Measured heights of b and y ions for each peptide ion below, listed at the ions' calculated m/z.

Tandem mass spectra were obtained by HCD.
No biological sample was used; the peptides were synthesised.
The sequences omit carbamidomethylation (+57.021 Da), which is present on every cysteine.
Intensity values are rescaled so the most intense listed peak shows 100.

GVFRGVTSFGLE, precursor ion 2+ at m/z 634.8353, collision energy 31
148.060 42 y(1)
261.145 21 y(2)
318.166 7 y(3)
460.267 4 b(4)
465.234 6 y(4)
476.256 2 b(9)++
504.767 6 b(10)++
561.309 3 b(11)++
616.357 14 b(6)
717.404 11 b(7)
804.436 19 b(8)
951.505 23 b(9)
965.505 2 y(9)
1008.526 100 b(10)
1112.573 3 y(10)
1121.610 24 b(11)

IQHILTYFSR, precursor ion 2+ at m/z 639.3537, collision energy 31
175.119 5 y(1)
242.150 11 b(2)
262.151 3 y(2)
379.209 49 b(3)
409.219 4 y(3)
492.293 10 b(4)
518.782 75 y(8)++
572.283 11 y(4)
582.812 3 y(9)++
605.377 3 b(5)
673.330 31 y(5)
786.414 100 y(6)
899.499 62 y(7)
1036.557 58 y(8)
1164.616 2 y(9)

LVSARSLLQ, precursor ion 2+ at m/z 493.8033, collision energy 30
147.076 36 y(1)
213.160 18 b(2)
260.160 7 y(2)
300.192 1 b(3)
527.330 1 b(5)
614.362 2 b(6)
616.378 2 y(5)
687.415 5 y(6)
727.446 11 b(7)
774.447 100 y(7)
840.530 20 b(8)
873.515 8 y(8)

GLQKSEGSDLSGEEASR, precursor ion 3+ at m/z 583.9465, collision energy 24
171.113 7 b(2)
175.119 2 y(1)
262.151 7 y(2)
296.140 2 y(5)++
299.171 5 b(3)
324.651 3 y(6)++
333.188 14 y(3)
368.167 25 y(7)++
424.709 11 y(8)++
427.266 2 b(4)
451.714 24 b(9)++
462.231 26 y(4)
482.223 1 y(9)++
508.256 23 b(10)++
514.298 1 b(5)
551.772 29 b(11)++
580.283 3 b(12)++
591.273 19 y(5)
643.341 5 b(6)
644.804 6 b(13)++
648.295 92 y(6)
700.362 3 b(7)
709.326 4 b(14)++
726.334 6 y(14)++
735.327 100 y(7)
744.844 1 b(15)++
787.394 4 b(8)
790.363 13 y(15)++
848.411 6 y(8)
902.421 61 b(9)
963.438 2 y(9)
1015.505 15 b(10)
1102.537 3 b(11)
1159.559 2 b(12)

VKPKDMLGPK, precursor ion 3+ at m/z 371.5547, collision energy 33
147.113 30 y(1)
228.171 7 b(2)
244.166 52 y(2)
284.676 2 b(5)++
301.187 85 y(3)
394.720 13 y(7)++
414.271 36 y(4)
443.247 57 y(8)++
507.294 10 y(9)++
545.312 30 y(5)
568.345 2 b(5)
660.339 100 y(6)
788.433 89 y(7)
869.491 2 b(8)
885.486 28 y(8)